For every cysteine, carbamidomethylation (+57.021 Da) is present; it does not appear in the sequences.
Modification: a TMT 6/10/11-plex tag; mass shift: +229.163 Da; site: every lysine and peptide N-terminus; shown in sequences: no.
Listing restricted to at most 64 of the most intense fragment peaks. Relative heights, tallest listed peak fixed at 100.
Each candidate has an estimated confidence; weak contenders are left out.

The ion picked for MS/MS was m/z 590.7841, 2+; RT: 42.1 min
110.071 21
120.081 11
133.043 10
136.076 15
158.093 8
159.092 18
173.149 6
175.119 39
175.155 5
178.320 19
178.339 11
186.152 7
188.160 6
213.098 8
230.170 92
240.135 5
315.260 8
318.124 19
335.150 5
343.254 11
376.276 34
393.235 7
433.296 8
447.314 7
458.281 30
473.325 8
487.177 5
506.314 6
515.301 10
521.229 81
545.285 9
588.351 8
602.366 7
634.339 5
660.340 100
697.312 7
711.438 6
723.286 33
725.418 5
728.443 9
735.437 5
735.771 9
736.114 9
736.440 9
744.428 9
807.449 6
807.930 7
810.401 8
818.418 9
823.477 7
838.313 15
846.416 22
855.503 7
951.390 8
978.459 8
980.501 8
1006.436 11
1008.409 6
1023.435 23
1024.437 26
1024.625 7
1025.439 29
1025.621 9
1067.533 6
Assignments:
175.119	y1 +R
335.150	y2 +C
521.229	y3 +W
723.286	y5 +SD
838.313	y6 +D
343.254	b1 +L
458.281	b2 +D
660.340	b4 +SD
846.416	b5 +W
158.093	y1-NH3
318.124	y2-NH3
315.260	a1
818.418	a5
133.043	Imm-C(cam)
159.092	Imm-W
230.170	cleaved tag
Candidate sequences:
1) LDSDWCR (prob. 99%)
PTMs: only the fixed ones | Chemical formula: C47[13C]4H78N13[15N]O16S | Theoretical neutral mass: 1179.5545 Da | Mass error: -0.8 ppm | Explained intensity: 51% | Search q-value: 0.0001 | From protein: SH3 domain-containing protein 19 (SH3D19, Q5HYK7)

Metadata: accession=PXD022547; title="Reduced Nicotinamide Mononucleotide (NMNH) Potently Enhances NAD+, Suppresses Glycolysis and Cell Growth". Species of origin: Homo sapiens. Proteins extracted in 8 M urea, reduced, alkylated, trypsin digested 14 h, TMT sixplex labelled, pooled, desalted, HPLC fractionated; nano-LC-MS/MS on Orbitrap Fusion Lumos in data-dependent acquisition. Conditions of this sample: material: cultured cells. Proteolytic enzyme: trypsin. Note that the data were acquired on Orbitrap Fusion Lumos with HCD fragmentation.